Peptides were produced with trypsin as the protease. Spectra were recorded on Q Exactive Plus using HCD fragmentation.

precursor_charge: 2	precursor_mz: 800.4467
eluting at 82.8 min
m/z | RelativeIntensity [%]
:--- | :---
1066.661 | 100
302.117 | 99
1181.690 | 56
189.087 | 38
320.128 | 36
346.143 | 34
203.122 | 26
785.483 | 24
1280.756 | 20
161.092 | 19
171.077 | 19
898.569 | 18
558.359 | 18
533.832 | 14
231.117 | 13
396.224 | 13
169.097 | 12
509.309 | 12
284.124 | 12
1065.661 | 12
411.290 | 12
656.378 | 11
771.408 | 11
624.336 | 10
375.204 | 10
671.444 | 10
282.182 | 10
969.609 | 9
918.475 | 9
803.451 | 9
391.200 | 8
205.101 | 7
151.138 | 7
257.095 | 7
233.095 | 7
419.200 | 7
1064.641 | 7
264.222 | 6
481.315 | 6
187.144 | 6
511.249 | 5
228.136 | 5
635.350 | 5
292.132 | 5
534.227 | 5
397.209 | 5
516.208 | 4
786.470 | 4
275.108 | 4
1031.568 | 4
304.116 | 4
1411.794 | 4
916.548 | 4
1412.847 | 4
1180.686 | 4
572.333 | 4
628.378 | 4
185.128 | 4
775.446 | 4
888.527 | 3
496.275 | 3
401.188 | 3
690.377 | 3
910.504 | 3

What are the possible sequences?
STMVDPAINLFFLK(+4)
ID confidence: 99%
Lower-ranked matches: none

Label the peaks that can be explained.
151.138 = y1 | 161.092 = a2 | 169.097 = internal PA | 171.077 = b2-18 | 185.128 = internal AI | 189.087 = b2 | 203.122 = internal MV-28 | 205.101 = internal TM-28 | 228.136 = internal IN | 231.117 = internal MV | 233.095 = internal TM | 264.222 = y2 | 282.182 = internal PAI | 284.124 = internal DPA | 292.132 = a3 | 302.117 = b3-18 | 320.128 = b3 | 346.143 = internal MVD | 375.204 = internal NLF | 391.200 = a4 | 396.224 = internal PAIN | 397.209 = internal DPAI | 401.188 = b4-18 | 411.290 = y3 | 419.200 = b4 | 509.309 = internal PAINL | 516.208 = b5-18 | 533.832 = y9^2+ | 534.227 = b5 | 558.359 = y4 | 656.378 = internal PAINLF | 671.444 = y5 | 785.483 = y6 | 898.569 = y7 | 969.609 = y8 | 1066.661 = y9 | 1181.690 = y10 | 1280.756 = y11 | 1411.794 = y12

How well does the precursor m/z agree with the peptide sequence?
Error in ppm: +6.8 (calculated m/z 800.4413).